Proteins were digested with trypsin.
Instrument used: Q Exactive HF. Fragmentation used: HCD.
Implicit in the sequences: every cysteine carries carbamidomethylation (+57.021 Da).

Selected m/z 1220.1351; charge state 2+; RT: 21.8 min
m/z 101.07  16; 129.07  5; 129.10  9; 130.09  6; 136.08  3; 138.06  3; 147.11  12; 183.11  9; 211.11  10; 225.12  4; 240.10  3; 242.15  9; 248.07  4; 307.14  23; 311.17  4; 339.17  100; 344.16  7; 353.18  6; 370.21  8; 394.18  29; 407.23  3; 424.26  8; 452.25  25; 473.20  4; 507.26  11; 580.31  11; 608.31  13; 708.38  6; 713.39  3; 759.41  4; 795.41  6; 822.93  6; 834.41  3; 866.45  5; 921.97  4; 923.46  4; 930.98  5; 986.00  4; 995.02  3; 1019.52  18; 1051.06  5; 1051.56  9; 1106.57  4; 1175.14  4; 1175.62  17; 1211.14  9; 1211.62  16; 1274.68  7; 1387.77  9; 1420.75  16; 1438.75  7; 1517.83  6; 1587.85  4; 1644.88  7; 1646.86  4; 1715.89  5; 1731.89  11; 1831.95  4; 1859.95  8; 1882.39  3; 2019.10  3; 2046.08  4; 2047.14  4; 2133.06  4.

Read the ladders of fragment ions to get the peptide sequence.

With a charge of 2+, the precursor at m/z 1220.1351 amounts to 2438.256 Da as a neutral molecule.

y fragments, read from the C-terminus, starting with one water and one proton (19.018):
y1 147.11: +128.09 = K
y2 307.14: +160.03 = C(+57.02)
y3 394.18: +87.04 = S
y4 507.26: +113.08 = L/I
y5 608.31: +101.05 = T
y ion 1019.52: +411.21 = an unread stretch
y ion 1175.62: +156.10 = R
y ion 1274.68: +99.06 = V
y ion 1387.77: +113.09 = L/I
y ion 1587.85: +200.08 = a gap consistent with A + E
y ion 1644.88: +57.03 = G
Going from the last y ion to the whole peptide (MH+): 794.38 = an unread stretch

Reading the b ions from the N-terminus, with a proton (1.007) as the start:
b ion 211.11: +210.10 = an unread stretch
b ion 339.17: +128.06 = Q
b ion 452.25: +113.08 = L/I
b ion 580.31: +128.06 = Q
b ion 708.38: +128.07 = Q
b ion 795.41: +87.03 = S
b ion 923.46: +128.05 = a gap consistent with Q, or A + G
b ion 1420.75: +497.29 = an unread stretch
b ion 1831.95: +411.20 = an unread stretch
b ion 2046.08: +214.13 = a gap consistent with L/I + T
MH+ minus water minus the last b ion: 375.17 = an unread stretch

From b 923.46, y 1587.85 and the neutral mass: 71.04 = A
From b 923.46, y 1387.77 and the neutral mass: 129.04 = E

Combined: <210.10>QLQQSGAELVR<411.20>TLSCK. These steps give only the mass of each gap. Mass does not tell L from I, so L stands for either.

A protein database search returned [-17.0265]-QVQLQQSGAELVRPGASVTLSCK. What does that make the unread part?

210.10: [-17.0265]-QV, 210.100 by calculation
411.20: PGASV, 411.212 by calculation
The peptide's calculated mass is 2438.259 Da.

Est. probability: 99%
Ions assigned: 101.07 = imm(Q) | 129.07 = internal-GA | 129.10 = y1-H2O | 130.09 = y1-NH3 | 147.11 = y1 | 183.11 = a2 | 211.11 = b2 | 242.15 = internal-QL | 248.07 = internal-SC | 307.14 = y2 | 311.17 = a3 | 339.17 = b3 | 344.16 = internal-QQS | 370.21 = internal-QLQ | 394.18 = y3 | 424.26 = a4 | 452.25 = b4 | 507.26 = y4 | 580.31 = b5 | 608.31 = y5 | 708.38 = b6 | 759.41 = b14^2 | 795.41 = b7 | 822.93 = y16^2 | 834.41 = b8-H2O | 866.45 = y17^2 | 921.97 = y18-NH3^2 | 923.46 = b9 | 986.00 = y19-NH3^2 | 1019.52 = y10 | 1051.06 = y20^2 | 1051.56 = y20^2 isotope | 1106.57 = y21-NH3^2 | 1175.62 = y11 | 1211.14 = precursor-H2O^2 | 1211.62 = precursor-NH3^2 | 1274.68 = y12 | 1387.77 = y13 | 1420.75 = b13 | 1517.83 = b14 | 1587.85 = y15 | 1644.88 = y16 | 1715.89 = b17-NH3 | 1731.89 = y17 | 1831.95 = b18 | 1859.95 = y18 | 2046.08 = b20